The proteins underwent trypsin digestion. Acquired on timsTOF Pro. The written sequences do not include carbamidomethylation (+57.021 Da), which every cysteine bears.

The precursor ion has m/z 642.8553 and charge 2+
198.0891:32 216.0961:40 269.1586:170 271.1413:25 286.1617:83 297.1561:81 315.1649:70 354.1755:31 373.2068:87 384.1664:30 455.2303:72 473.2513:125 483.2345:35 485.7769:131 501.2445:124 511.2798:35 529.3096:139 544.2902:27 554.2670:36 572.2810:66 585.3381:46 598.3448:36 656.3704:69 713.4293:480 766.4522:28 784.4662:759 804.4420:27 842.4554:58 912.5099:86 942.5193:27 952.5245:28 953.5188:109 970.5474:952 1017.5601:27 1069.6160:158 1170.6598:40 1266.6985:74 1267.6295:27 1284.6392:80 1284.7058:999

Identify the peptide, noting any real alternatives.
- GGTVWAAIRPEK: 0.99

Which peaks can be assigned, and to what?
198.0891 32 b3-18
216.0961 40 b3
269.1586 170 ?
271.1413 25 ?
286.1617 83 ?
297.1561 81 b4-18
315.1649 70 b4
354.1755 31 ?
373.2068 87 y3
384.1664 30 ?
455.2303 72 ?
473.2513 125 a5
483.2345 35 b5-18
485.7769 131 y8(2+)
501.2445 124 b5
511.2798 35 ?
529.3096 139 y4
544.2902 27 a6
554.2670 36 b6-18
572.2810 66 b6
585.3381 46 ?
598.3448 36 ?
656.3704 69 ?
713.4293 480 y6
766.4522 28 y7-18
784.4662 759 y7
804.4420 27 ?
842.4554 58 ?
912.5099 86 b9
942.5193 27 ?
952.5245 28 y8-18
953.5188 109 y8-17
970.5474 952 y8
1017.5601 27 ?
1069.6160 158 y9
1170.6598 40 y10
1266.6985 74 ?
1267.6295 27 ?
1284.6392 80 ?
1284.7058 999 precursor

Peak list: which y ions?
y3, y4, y6, y7, y8, y9 and y10.